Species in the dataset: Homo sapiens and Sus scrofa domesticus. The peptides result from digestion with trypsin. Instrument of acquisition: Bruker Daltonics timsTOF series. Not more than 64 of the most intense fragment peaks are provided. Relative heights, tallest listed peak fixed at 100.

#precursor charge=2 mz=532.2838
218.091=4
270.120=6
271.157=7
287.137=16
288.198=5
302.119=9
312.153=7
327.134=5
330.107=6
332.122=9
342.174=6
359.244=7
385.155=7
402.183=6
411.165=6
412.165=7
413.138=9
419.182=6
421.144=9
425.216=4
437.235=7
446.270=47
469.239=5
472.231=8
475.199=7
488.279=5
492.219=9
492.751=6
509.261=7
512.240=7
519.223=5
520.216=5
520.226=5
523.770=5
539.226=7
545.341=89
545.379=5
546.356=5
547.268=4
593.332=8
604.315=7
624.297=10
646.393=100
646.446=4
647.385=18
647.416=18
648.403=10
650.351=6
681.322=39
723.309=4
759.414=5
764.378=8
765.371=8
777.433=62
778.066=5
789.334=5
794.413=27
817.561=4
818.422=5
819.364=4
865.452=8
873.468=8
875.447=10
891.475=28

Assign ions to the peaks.
| m/z | ion |
|---|---|
| 288.198 | y2 |
| 359.244 | y3 |
| 446.270 | y4 |
| 545.341 | y5 |
| 646.393 | y6 |
| 777.433 | y7 |
| 891.475 | y8 |
| 287.137 | b3 |
| 519.223 | b5 |
| 759.414 | y7-H2O |
| 873.468 | y8-H2O |
| 437.235 | y8-H2O++ |
| 523.770 | parent-NH3++ |

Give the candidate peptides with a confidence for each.
ATNMTVSAIR (99%)

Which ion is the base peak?
m/z 646.393 represents y6, namely the last 6 residues (TVSAIR), charge 1+.

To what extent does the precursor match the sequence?
Theoretical m/z 532.2819; mass error +3.6 ppm.